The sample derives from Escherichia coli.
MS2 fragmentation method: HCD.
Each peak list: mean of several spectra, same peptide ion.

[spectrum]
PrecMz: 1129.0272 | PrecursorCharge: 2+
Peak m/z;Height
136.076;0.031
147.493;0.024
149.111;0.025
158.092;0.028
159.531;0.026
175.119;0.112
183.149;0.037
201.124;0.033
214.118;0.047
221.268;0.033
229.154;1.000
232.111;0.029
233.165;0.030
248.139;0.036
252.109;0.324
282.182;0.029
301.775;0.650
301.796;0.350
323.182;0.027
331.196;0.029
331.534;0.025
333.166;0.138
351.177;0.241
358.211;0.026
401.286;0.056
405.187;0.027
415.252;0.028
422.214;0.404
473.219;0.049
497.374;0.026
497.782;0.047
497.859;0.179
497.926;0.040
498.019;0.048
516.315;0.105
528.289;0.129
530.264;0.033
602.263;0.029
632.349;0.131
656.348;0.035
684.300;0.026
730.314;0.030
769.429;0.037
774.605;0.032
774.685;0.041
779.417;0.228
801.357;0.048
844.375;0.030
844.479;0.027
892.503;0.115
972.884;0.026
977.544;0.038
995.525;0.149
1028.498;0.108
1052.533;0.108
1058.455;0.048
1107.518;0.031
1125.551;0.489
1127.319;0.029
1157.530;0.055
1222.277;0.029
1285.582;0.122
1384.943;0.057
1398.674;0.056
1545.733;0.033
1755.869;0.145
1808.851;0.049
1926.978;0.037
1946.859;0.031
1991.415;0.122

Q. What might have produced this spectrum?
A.
1) H[Phospho]NVAPIFIC[Carbamidomethyl]PPNADDDLLR - 99%

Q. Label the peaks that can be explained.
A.
158.092,y1-NH3
175.119,y1
401.286,y3
516.315,y4
1028.498,y9
1125.551,y10
1285.582,y11
1398.674,y12
1545.733,y13
1755.869,y15

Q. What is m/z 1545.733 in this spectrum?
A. m/z 1545.733 = y13; the last 13 residues (FICPPNADDDLLR), charge 1+.